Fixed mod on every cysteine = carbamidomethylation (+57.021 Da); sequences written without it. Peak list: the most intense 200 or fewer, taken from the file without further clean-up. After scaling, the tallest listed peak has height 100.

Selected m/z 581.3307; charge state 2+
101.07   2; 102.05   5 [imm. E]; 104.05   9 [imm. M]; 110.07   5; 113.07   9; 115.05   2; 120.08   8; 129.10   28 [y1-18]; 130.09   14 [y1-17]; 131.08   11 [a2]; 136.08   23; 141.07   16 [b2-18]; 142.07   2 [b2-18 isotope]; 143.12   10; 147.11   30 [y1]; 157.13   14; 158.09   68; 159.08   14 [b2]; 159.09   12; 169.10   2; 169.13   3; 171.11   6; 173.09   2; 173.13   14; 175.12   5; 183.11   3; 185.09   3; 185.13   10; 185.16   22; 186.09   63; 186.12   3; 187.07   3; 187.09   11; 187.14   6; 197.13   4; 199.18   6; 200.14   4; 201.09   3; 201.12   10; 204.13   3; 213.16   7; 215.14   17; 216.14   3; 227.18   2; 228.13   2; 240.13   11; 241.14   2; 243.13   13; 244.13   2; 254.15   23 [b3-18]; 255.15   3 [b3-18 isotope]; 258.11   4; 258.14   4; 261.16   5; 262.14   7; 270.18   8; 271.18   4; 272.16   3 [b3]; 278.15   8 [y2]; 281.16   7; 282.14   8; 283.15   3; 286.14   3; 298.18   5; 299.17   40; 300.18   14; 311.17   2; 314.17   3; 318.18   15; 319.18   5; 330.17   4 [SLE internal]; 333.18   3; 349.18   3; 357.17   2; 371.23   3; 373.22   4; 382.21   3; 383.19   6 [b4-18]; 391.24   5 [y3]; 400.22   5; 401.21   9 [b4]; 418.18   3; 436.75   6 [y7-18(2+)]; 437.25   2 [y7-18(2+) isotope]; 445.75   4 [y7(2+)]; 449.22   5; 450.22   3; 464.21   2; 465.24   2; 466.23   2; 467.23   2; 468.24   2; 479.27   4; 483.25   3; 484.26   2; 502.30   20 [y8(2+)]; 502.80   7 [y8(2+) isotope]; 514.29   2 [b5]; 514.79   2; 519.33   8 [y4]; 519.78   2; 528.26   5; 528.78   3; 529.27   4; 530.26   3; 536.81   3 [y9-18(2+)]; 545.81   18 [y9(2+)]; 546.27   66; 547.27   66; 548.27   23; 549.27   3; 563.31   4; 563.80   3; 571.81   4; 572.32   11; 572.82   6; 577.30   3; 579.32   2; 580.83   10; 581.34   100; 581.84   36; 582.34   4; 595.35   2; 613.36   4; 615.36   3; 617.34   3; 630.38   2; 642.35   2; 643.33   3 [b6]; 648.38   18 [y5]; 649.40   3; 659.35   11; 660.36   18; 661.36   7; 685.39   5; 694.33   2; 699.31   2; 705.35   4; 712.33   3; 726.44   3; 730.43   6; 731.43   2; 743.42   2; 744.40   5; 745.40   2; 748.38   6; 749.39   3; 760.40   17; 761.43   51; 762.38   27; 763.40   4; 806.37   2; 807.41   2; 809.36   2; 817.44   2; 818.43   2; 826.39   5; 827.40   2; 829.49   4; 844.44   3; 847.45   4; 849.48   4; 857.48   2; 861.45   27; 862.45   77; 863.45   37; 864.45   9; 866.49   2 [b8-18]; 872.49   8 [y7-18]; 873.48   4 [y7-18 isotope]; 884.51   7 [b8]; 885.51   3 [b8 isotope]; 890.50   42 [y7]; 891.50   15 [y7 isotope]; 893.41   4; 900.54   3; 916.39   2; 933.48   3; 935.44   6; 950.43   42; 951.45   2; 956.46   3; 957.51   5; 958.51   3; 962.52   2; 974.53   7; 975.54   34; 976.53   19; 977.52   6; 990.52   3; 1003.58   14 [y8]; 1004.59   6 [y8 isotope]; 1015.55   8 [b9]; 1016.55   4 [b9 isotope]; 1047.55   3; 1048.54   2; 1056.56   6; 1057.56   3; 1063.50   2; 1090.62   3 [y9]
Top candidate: ASLEIEKLMK
Confidence in the match: moderate, 75%
Next best: ASLELEKLMK, very weak, 25%
The sequence fits with Ile and with Leu.
Observed mass: 1160.647 Da
Likely interfering peptide: NALTTLPMGGGK (2+), giving b2 186.09, y2 204.13, y3 261.16, b3 299.17, y4 318.18, b4 400.22, y5 449.22, y6 546.27, y7 659.35, y8 760.40, y9 861.45, y10 974.53

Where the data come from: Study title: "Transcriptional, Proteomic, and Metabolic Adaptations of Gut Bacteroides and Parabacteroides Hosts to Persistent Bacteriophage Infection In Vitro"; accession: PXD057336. Enzymatic digestion was performed using trypsin. Which instrument and fragmentation? Orbitrap Exploris 480 and HCD.